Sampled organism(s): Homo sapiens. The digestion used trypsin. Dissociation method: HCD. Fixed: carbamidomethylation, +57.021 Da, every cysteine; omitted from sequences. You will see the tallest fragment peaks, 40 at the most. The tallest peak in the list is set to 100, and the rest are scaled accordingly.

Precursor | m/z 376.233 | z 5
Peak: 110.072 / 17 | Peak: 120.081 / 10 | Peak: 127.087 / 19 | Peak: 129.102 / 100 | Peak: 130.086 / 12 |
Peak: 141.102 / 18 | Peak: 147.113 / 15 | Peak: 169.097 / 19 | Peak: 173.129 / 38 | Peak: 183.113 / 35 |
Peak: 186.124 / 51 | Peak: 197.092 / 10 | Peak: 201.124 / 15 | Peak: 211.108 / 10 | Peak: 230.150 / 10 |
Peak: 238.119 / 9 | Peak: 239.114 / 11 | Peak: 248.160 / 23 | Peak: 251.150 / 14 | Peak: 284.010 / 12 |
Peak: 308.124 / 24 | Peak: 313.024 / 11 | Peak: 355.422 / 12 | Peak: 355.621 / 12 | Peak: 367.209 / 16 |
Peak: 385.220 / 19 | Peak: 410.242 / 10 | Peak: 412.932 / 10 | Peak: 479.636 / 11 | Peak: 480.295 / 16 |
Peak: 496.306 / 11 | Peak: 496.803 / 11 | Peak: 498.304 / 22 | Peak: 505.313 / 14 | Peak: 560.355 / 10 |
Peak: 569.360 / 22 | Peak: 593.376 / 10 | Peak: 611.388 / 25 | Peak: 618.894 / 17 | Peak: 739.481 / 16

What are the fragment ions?
y1+ +K: 147.113
y2+ +T: 248.160
y3+ +H: 385.220
y4+ +L: 498.304
y5+ +I: 611.388
y6+ +K: 739.481
y9++ +NGV: 505.313
y10++ +K: 569.360
y11++ +V: 618.894
y11+++: 412.932
y13+++ +SL: 479.636
y1-H2O+: 129.102
y1-NH3+: 130.086
y2-H2O+: 230.150
y3-H2O+: 367.209
y4-H2O+: 480.295
y5-H2O+: 593.376
y9-H2O++: 496.306
y9-NH3++: 496.803
y10-H2O++: 560.355
b2-NH3+: 197.092
a2+: 186.124
int(SL-CO): 173.129
int(SL-H2O): 183.113
int(SL): 201.124
int(HT): 239.114
int(LH): 251.150
imm H: 110.072

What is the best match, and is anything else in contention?
1. NVQVSLVKNGVKILHTK 0.99

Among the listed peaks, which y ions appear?
y1, y2, y3, y4, y5, y6, y9, y10, y11 and y13.

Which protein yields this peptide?
Complement C1q and tumor necrosis factor-related protein 9A (C1QTNF9, P0C862), residues 261 to 277.

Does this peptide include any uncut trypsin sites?
missed=2; after K8 and K12.